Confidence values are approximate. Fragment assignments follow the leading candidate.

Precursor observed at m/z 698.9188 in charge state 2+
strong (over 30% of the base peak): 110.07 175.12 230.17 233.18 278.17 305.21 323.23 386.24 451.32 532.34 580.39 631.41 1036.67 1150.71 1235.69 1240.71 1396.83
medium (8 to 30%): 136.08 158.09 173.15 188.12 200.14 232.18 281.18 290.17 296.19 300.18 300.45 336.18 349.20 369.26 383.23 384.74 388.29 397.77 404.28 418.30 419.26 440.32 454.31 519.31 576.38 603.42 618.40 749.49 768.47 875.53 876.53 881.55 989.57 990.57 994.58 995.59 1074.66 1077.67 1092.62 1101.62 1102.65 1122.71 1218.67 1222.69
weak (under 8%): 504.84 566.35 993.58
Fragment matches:
m/z 451.32: y1
m/z 749.49: y4
m/z 404.28: b1
m/z 519.31: b2
m/z 1396.83: prec
m/z 305.21: tag ion
Candidate: (+304.21)-VDELGQK(+304.21)
Probability: 90%
Elemental formula: C49[13C]14H107N11[15N]4O19; Calculated mass: 1395.8219 Da; Precursor error: +0.8 ppm; Bonds covered: 4 of 6; Species: Homo sapiens; Observed mass: 1395.823 Da; Residues the ladder does not order: L4-Q6

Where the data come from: The origin of the sample is Homo sapiens. The study seeks molecular signatures of myocardial recovery (reverse remodeling) after left ventricular assist device support in heart failure. Paired pre- and post-LVAD myocardial samples from responders and non-responders, plus non-failing control hearts, were profiled by RNA-seq and TMT proteomics and phosphoproteomics, with follow-up in rodent cardiomyocytes and engineered heart tissues. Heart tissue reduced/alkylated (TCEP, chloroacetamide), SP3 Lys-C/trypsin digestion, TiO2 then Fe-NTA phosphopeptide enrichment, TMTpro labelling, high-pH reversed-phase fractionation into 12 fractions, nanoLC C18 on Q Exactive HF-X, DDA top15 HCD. Digested with trypsin. Measurements were performed with Q Exactive HF-X as the instrument. Processing: isotope clusters collapsed and converted to charge 1; other peaks left as measured.